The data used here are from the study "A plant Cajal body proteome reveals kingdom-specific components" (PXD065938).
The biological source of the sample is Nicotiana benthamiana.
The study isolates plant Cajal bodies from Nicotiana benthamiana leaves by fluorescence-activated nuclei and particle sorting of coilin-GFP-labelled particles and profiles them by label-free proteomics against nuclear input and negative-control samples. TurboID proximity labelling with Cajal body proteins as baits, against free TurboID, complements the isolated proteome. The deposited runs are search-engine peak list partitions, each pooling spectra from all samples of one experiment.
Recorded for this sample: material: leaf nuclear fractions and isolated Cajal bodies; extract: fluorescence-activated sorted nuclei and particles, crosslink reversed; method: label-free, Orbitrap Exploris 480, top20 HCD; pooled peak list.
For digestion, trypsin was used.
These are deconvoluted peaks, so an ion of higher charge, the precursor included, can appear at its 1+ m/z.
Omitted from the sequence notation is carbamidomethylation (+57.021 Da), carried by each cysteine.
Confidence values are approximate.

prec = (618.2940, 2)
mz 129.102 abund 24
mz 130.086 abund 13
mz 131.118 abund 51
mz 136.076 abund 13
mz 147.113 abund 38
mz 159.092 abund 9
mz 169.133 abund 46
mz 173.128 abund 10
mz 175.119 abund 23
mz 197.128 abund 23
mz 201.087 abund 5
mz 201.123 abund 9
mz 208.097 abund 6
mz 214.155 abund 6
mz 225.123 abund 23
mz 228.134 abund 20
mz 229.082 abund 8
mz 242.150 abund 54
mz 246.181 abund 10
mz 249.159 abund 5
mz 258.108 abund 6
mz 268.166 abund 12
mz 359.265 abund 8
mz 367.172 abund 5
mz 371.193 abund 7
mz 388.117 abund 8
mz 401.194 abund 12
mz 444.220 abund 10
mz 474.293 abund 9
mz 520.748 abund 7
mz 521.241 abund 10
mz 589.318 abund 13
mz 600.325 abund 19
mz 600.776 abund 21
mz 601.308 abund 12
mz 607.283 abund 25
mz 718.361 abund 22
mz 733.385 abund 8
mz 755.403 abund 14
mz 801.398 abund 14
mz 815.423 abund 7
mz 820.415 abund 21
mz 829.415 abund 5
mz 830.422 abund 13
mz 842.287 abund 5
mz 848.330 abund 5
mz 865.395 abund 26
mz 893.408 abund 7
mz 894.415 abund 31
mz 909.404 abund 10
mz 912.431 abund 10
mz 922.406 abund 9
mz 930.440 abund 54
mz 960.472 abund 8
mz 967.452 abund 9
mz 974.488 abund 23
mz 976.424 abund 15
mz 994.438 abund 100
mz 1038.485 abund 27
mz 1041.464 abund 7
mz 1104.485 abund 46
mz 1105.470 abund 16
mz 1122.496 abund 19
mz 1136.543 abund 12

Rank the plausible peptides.
  LQEM(+15.99)EDDLVK (99%)

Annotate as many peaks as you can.
* 129.102 = y1-H2O
* 130.086 = y1-NH3
* 147.113 = y1
* 214.155 = a2
* 225.123 = b2-NH3
* 242.150 = b2
* 246.181 = y2
* 359.265 = y3
* 371.193 = b3
* 474.293 = y4
* 589.318 = y5
* 718.361 = y6
* 801.398 = y7-CH4SO
* 865.395 = y7
* 930.440 = y8-CH4SO
* 976.424 = y8-H2O
* 994.438 = y8
* 1104.485 = y9-H2O
* 1105.470 = y9-NH3
* 1122.496 = y9

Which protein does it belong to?
Protein FLC EXPRESSOR-like isoform X1 (LOC104249716, A0A1U7YZD8, Nicotiana sylvestris), residues 144 to 153 (shared; other genes: 2).

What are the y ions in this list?
y1, y2, y3, y4, y5, y6, y7, y8 and y9.

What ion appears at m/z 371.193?
m/z 371.193: b3, the first 3 residues (LQE), charge 1+.

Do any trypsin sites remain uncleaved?
The peptide contains none.